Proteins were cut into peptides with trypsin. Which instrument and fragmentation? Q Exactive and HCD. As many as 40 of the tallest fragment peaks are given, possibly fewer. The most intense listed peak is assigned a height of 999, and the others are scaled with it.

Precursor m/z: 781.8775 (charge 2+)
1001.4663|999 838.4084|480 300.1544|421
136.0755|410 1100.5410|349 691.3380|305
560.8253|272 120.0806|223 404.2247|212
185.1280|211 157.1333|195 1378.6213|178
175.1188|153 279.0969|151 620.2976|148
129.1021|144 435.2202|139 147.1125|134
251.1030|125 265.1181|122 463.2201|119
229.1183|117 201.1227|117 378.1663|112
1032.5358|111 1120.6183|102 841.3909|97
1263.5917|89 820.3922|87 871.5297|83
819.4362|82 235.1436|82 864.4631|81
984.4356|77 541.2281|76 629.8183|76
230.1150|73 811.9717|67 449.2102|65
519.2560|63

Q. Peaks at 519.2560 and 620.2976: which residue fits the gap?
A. The two peaks differ by 101.0416; this matches threonine (T), residue mass 101.0477.

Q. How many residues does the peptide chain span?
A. 13 residues.

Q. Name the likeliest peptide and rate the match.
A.
#1 ALDYVYFATDTQR: 0.99

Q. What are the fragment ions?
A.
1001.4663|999[y8] 838.4084|480[y7] 300.1544|421[b3]
136.0755|410[imm. Y] 1100.5410|349[y9] 691.3380|305[y6]
560.8253|272[n/a] 120.0806|223[imm. F] 404.2247|212[y3]
185.1280|211[b2] 157.1333|195[a2] 1378.6213|178[y11]
175.1188|153[y1] 279.0969|151[int DY] 620.2976|148[y5]
129.1021|144[n/a] 435.2202|139[a4] 147.1125|134[n/a]
251.1030|125[int DY-CO] 265.1181|122[n/a] 463.2201|119[b4]
229.1183|117[int LD] 201.1227|117[int LD-CO] 378.1663|112[int DYV]
1032.5358|111[n/a] 1120.6183|102[n/a] 841.3909|97[n/a]
1263.5917|89[y10] 820.3922|87[y7-H2O] 871.5297|83[n/a]
819.4362|82[n/a] 235.1436|82[n/a] 864.4631|81[n/a]
984.4356|77[y8-NH3] 541.2281|76[int DYVY] 629.8183|76[n/a]
230.1150|73[int TQ] 811.9717|67[n/a] 449.2102|65[n/a]
519.2560|63[y4]

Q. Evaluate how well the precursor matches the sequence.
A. The m/z should be 781.8779 in theory, so the error is -0.5 ppm.

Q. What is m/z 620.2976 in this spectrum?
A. m/z 620.2976 = y5; the last 5 residues (TDTQR), charge 1+.